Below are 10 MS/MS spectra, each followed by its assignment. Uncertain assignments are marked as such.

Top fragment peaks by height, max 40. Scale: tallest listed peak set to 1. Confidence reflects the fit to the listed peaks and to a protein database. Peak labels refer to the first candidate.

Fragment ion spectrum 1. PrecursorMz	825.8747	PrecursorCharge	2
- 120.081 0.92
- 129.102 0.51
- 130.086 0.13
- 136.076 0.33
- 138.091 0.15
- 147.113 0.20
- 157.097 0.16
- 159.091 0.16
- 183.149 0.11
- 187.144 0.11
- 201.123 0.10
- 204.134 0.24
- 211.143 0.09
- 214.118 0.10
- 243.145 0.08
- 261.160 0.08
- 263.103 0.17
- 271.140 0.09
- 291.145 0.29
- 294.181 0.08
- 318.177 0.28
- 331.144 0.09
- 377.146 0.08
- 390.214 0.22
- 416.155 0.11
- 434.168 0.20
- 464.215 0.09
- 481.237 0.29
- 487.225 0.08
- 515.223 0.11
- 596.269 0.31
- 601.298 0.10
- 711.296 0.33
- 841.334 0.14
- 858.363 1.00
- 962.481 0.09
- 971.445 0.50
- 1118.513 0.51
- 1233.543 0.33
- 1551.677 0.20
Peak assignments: no assignments
Putative IDs: no confident match

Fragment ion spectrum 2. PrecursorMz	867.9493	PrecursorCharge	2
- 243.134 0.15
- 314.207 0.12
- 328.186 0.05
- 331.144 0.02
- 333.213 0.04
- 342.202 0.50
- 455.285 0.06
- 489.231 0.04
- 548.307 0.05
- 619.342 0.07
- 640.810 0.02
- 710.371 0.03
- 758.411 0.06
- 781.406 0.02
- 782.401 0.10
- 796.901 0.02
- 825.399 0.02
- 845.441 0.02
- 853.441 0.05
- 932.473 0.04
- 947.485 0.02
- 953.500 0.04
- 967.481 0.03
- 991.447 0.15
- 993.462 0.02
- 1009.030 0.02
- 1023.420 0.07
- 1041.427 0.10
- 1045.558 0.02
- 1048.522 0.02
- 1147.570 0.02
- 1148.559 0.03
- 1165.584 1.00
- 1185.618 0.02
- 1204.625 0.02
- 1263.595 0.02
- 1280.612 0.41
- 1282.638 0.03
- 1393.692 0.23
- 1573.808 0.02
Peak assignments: 333.213 [y3 +SVK]; 548.307 [y5 +SQ]; 619.342 [y6 +A]; 782.401 [y7 +Y]; 853.441 [y8 +A]; 967.481 [y9 +N]; 1165.584 [y11 +PT]; 1280.612 [y12 +D]; 640.810 [y12 2+]; 1393.692 [y13 +L]; 243.134 [b2 +(+27.99)-TL]; 342.202 [b3 +V]; 455.285 [b4 +L]; 953.500 [b9]; 1147.570 [y11-H2O]; 1148.559 [y11-NH3]; 1263.595 [y12-NH3]; 314.207 [a3]; 328.186 [VLD internal]
Putative IDs:
- (+27.99)-TLVLDPTNAYASQSVK 0.80
- T(+27.99)LVLDPTNAYASQSVK 0.05

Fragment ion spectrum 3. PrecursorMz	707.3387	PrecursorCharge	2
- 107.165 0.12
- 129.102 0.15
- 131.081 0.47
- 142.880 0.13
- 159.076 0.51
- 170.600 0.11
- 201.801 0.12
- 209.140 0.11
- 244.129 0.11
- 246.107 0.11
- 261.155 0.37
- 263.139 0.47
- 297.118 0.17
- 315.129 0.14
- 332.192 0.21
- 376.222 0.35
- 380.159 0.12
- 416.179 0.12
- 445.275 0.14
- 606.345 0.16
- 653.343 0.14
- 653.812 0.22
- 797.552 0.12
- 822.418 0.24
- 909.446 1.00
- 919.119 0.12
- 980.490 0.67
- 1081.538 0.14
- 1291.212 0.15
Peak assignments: no assignments
Putative IDs: none found

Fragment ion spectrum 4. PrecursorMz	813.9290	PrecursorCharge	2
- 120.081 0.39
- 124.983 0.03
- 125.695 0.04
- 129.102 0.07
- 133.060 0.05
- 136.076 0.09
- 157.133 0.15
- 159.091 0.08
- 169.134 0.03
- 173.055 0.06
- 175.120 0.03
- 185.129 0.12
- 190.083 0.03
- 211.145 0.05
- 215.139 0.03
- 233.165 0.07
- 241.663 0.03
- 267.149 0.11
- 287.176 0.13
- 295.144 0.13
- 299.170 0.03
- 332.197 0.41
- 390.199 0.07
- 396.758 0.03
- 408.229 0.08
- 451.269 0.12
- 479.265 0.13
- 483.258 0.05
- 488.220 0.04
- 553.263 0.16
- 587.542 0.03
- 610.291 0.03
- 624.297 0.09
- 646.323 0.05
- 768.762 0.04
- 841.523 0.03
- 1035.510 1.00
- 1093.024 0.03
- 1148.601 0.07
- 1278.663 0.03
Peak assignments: 390.199 [y3 +GE(+57.02)K]; 553.263 [y4 +Y]; 624.297 [y5 +A]; 1035.510 [y9]; 1148.601 [y10 +L]; 185.129 [b2 +AI]; 332.197 [b3 +F]; 479.265 [b4 +F]; 129.102 [y1-H2O]; 157.133 [a2]; 451.269 [a4]; 211.145 [LP internal]; 267.149 [FF-CO internal]; 295.144 [FF internal]; 299.170 [NLA internal]; 408.229 [IFF internal]; 483.258 [PSNLA internal]; 646.323 [PSNLAY internal]; 120.081 [imm. F]; 136.076 [imm. Y]
Putative IDs:
- AIFFLPSNLAYGE(+57.02)K 0.75

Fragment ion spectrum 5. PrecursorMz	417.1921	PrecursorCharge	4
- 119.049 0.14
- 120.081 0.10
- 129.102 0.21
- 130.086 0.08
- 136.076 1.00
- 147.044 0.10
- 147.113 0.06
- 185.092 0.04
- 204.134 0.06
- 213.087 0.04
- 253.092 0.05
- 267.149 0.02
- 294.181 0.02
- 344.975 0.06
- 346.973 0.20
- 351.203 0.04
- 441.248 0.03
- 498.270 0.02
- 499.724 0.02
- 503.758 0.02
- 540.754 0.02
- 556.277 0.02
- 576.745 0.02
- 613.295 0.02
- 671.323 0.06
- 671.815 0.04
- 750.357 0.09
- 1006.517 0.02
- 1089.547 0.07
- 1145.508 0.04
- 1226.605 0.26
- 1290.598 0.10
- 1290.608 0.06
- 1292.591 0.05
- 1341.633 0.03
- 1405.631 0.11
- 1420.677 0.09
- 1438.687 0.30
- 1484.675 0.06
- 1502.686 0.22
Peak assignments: 147.113 [y1 +K]; 294.181 [y2 +F]; 441.248 [y3 +F]; 556.277 [y4 +D]; 750.357 [y5 +H(+57.02)]; 1006.517 [y7 +KQ]; 503.758 [y7 2+]; 1290.608 [y9 +HM(+15.99)]; 1405.631 [y10 +D]; 1502.686 [y11 +P]; 129.102 [y1-H2O]; 130.086 [y1-NH3]; 1089.547 [y8-CH4SO]; 1226.605 [y9-CH4SO]; 1341.633 [y10-CH4SO]; 1438.687 [y11-CH4SO]; 1484.675 [y11-H2O]; 185.092 [PD-CO internal]; 213.087 [PD internal]; 253.092 [DH internal]; 120.081 [imm. F]; 136.076 [imm. Y]
Putative IDs:
- YPDHM(+15.99)KQH(+57.02)DFFK 0.45
- YPDHM(+15.99)KQHD(+57.02)FFK 0.30

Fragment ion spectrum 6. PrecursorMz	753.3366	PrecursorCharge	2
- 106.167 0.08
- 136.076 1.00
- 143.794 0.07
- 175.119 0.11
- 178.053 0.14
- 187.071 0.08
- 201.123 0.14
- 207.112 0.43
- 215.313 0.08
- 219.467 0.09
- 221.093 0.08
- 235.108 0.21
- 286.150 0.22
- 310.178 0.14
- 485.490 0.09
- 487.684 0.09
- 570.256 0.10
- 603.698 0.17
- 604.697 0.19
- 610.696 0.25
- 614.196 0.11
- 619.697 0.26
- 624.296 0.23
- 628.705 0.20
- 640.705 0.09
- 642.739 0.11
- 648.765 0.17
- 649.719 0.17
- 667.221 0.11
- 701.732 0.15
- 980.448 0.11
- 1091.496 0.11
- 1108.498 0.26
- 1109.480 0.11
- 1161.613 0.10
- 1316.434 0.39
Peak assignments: 310.178 [y2 +YK]; 624.296 [y5 +NEA]; 980.448 [y8 +NNQ]; 1108.498 [y10 +GA]; 235.108 [b2 +AY]; 1091.496 [y10-NH3]; 207.112 [a2]; 136.076 [imm. Y]
Putative IDs:
- AYYGANNQNEAYK 0.85
PTMs: none
Theoretical neutral mass: 1504.6583 Da
Peptide ends: one end was not made by the enzyme

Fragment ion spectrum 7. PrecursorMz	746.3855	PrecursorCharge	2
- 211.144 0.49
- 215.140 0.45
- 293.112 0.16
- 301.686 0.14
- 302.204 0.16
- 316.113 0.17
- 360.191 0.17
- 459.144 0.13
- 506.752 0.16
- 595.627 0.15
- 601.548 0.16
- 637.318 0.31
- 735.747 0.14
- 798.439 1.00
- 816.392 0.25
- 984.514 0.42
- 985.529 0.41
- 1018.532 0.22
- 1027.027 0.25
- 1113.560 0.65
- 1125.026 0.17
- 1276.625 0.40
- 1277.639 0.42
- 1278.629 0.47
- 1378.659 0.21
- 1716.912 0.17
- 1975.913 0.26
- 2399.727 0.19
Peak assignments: 798.439 [y6]; 984.514 [y7 +W]; 1113.560 [y8 +E]; 1276.625 [y9 +Y]; 215.140 [b2 +IT]; 360.191 [b3-H2O]; 1277.639 [y9 13C]
Putative IDs:
- ITYEWFDYILK with an M+1 precursor 0.90
PTMs: none
Theoretical neutral mass: 1489.7493 Da

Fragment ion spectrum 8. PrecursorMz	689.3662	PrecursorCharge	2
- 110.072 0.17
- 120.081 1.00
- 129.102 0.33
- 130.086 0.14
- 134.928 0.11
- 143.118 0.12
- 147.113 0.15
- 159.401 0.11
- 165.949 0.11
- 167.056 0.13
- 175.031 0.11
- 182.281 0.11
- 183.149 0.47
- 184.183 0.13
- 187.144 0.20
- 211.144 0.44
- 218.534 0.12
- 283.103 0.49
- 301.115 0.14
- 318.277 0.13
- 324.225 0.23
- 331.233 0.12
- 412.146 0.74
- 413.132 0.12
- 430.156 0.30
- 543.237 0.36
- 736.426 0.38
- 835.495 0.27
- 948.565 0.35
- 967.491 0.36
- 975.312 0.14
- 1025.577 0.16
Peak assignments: 147.113 [y1 +K]; 331.233 [y3 +IA]; 736.426 [y6 +EYL]; 835.495 [y7 +V]; 948.565 [y8 +L]; 301.115 [b3 +(+27.99)-GNT]; 430.156 [b4 +E]; 543.237 [b5 +L]; 129.102 [y1-H2O]; 130.086 [y1-NH3]; 283.103 [b3-H2O]; 412.146 [b4-H2O]; 413.132 [b4-NH3]
Putative IDs:
- (+27.99)-GNTELVEYLIAK 0.85
PTMs: formylation on the N-terminus
Theoretical neutral mass: 1376.7187 Da

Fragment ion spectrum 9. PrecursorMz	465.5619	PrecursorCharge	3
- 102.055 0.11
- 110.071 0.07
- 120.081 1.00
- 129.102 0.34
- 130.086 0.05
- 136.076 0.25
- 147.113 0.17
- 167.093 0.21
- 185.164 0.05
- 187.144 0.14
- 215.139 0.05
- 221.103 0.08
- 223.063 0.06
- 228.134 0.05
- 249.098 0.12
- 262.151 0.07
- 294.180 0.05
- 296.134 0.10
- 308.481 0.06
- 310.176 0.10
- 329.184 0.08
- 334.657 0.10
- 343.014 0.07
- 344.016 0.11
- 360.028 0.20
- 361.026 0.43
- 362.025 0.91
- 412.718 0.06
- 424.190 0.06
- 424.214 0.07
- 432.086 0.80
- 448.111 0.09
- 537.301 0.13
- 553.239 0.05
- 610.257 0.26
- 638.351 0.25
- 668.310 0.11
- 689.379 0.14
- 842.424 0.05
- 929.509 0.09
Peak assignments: 147.113 [y1 +K]; 310.176 [y2 +Y]; 424.214 [y3 +N]; 537.301 [y4 +L]; 638.351 [y5 +T]; 842.424 [y7 +GF]; 296.134 [b2 +H(+57.02)T]; 424.190 [b4 +AG]; 553.239 [b5 +E]; 610.257 [b6 +G]; 129.102 [y1-H2O]; 130.086 [y1-NH3]; 412.718 [y7-H2O 2+]; 167.093 [a1]; 187.144 [TL-CO internal]; 215.139 [TL internal]; 228.134 [LN internal]; 102.055 [imm. E]; 110.071 [imm. H]; 120.081 [imm. F]; 136.076 [imm. Y]
Putative IDs:
- H(+57.02)TAGEGFTLNYK 0.40
- (+57.02)-HTAGEGFTLNYK 0.30

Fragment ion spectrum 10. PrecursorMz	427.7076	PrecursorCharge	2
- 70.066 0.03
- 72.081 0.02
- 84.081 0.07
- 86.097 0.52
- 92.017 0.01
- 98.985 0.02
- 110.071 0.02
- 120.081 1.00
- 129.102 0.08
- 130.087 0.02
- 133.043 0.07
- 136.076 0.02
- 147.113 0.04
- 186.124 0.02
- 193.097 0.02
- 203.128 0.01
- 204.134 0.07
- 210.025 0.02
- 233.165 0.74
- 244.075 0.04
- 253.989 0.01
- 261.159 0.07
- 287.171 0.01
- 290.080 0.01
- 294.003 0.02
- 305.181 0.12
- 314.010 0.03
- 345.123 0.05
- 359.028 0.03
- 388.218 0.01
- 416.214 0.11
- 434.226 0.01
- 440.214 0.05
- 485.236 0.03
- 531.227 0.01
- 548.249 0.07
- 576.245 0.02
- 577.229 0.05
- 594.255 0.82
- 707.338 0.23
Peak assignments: 147.113 [y1 +K]; 204.134 [y2 +G]; 305.181 [y3 +T]; 434.226 [y4 +T(+27.99)]; 594.255 [y5 +C(+57.02)]; 707.338 [y6 +I]; 261.159 [b2 +FI]; 129.102 [y1-H2O]; 130.087 [y1-NH3]; 186.124 [y2-H2O]; 287.171 [y3-H2O]; 416.214 [y4-H2O]; 576.245 [y5-H2O]; 577.229 [y5-NH3]; 233.165 [a2]; 290.080 [C(+57.02)T(+27.99) internal]; 84.081 [imm. K-NH3]; 86.097 [imm. L/I]; 120.081 [imm. F]; 133.043 [imm. C(cam)]
Putative IDs:
- FIC(+57.02)T(+27.99)TGK 0.90
PTMs: carbamidomethylation on C3 and formylation on T4
Theoretical neutral mass: 853.4004 Da

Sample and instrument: The sample was obtained from Flavobacterium johnsoniae. The study asks which PorP/SprF-like shuttle proteins recognize Type B C-terminal domains (CTDs) of type IX secretion substrates in Flavobacterium johnsoniae. Strains producing sfGFP fused to various CTDs, or periplasmic sfGFP as a control, were cross-linked and anti-GFP pull-downs were analysed by label-free quantitative proteomics, with three biological replicates each injected three times. The sample was digested using trypsin. Measurements were performed with Q Exactive Plus as the instrument. Charge deconvolution was applied to those fragments whose charge was readable.